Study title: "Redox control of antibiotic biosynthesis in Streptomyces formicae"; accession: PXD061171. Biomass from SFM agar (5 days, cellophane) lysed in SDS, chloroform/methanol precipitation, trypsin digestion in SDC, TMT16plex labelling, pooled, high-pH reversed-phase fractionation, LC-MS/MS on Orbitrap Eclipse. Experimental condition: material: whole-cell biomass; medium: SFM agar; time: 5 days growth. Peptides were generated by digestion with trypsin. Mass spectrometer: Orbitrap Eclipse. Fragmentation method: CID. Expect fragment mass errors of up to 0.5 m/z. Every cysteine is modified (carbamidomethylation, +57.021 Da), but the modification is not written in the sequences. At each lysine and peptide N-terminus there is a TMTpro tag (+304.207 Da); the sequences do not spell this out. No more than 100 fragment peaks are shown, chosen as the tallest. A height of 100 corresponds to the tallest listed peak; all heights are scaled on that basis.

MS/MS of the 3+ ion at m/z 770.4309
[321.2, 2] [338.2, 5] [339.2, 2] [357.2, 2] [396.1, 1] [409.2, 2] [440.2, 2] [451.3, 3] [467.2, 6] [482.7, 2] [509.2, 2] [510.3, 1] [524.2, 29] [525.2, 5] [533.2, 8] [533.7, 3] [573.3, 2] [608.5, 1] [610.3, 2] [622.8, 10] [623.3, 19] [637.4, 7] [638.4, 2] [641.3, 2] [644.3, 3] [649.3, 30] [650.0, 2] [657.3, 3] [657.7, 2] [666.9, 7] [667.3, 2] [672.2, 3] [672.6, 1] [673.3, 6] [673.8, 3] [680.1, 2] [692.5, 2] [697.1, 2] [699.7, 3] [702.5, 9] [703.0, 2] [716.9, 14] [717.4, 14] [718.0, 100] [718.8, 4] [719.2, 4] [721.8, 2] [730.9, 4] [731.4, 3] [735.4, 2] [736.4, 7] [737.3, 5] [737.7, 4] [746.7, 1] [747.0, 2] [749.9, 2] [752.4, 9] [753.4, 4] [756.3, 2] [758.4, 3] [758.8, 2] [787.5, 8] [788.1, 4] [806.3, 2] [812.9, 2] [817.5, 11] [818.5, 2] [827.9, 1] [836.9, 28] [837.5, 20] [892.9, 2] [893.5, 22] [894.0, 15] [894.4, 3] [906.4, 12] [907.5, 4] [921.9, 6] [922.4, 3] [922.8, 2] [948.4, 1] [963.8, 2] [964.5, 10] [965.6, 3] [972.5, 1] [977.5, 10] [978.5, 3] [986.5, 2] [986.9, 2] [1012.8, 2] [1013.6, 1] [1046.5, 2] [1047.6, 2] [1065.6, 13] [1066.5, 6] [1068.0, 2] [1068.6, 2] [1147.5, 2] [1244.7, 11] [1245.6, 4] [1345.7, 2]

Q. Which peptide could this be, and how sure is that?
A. AVGDAVFTPGLAGLVLGEYR
Confidence: 0.99

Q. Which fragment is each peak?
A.
- y2+, 338.2
- y3+, 467.2
- y4+, 524.2
- y5+, 637.4
- y6+, 736.4
- y8+, 906.4
- y9+, 977.5
- y12+, 1244.7
- y12++, 623.3
- y13+, 1345.7
- y13++, 673.3
- b6+, 817.5
- b7+, 964.5
- b8+, 1065.6
- b8++, 533.2
- b10++, 610.3
- b11++, 666.9
- b12++, 702.5
- b13++, 730.9
- b15++, 836.9
- b16++, 893.5
- b8-H2O+, 1047.6
- b14++ or y15-H2O++, 787.5
- y4+ isotope, 525.2
- y5+ isotope, 638.4
- b6+ isotope, 818.5
- y8+ isotope, 907.5
- b7+ isotope, 965.6
- y9+ isotope, 978.5
- b8+ isotope, 1066.5
- y12+ isotope, 1245.6

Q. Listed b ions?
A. b6, b7, b8, b10, b11, b12, b13, b15 and b16.

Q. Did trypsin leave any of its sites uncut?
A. It has none.

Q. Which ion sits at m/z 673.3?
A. m/z 673.3: y13++, the last 13 residues (TPGLAGLVLGEYR), charge 2+.